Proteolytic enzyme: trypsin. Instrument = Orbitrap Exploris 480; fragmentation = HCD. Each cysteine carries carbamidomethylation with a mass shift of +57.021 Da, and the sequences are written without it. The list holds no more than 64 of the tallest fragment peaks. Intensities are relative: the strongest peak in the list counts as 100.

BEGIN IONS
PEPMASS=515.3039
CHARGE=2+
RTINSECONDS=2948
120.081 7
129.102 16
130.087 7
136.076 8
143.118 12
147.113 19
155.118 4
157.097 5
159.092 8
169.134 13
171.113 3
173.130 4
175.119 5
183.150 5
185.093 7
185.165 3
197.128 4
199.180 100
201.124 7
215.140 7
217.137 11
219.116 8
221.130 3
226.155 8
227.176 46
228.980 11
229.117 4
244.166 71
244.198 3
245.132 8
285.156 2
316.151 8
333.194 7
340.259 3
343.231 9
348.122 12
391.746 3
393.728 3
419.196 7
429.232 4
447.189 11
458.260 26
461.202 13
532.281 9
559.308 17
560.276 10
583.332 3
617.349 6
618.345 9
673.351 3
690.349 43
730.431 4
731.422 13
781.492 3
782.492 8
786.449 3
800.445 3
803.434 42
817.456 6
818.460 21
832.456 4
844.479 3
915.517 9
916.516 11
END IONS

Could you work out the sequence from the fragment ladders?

The neutral mass calculated from the precursor m/z 515.3039 and charge 2+ is 1028.593 Da.

y series from the C-terminal end, starting value H2O + H+ (19.018):
y1 147.113: +128.095 = K
y2 244.166: +97.053 = P
y3 343.231: +99.065 = V
y4 458.260: +115.029 = D
y5 559.308: +101.048 = T
y6 690.349: +131.041 = M
y7 803.434: +113.085 = L/I
y8 916.516: +113.082 = L/I
MH+ exceeds the last y ion by 113.08, corresponding to L/I

Reading from the N-terminal end, the b series starts at a proton (1.007):
b2 227.176: +226.169 = maybe L/I + L/I
b3 340.259: +113.083 = L/I
b 786.449: +446.190 = an unread stretch
From the final b ion to the whole peptide (MH+ minus water): 225.14 = a gap consistent with K + P

The sequence assigned to this spectrum is LLIMTDVPK, and its computed mass is 1028.594 Da. Caveat: nothing in these steps tells L from I.

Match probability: 99%
Matched peaks:
mz,ion
129.102,y1-H2O
130.087,y1-NH3
147.113,y1
169.134,internal VP-CO
197.128,internal VP
199.180,a2
217.137,internal IM-CO
226.155,y2-H2O
227.176,b2
244.166,y2
245.132,internal IM
316.151,internal TDV
340.259,b3
343.231,y3
348.122,internal MTD
447.189,internal MTDV
458.260,y4
559.308,y5
690.349,y6
786.449,b7
803.434,y7
916.516,y8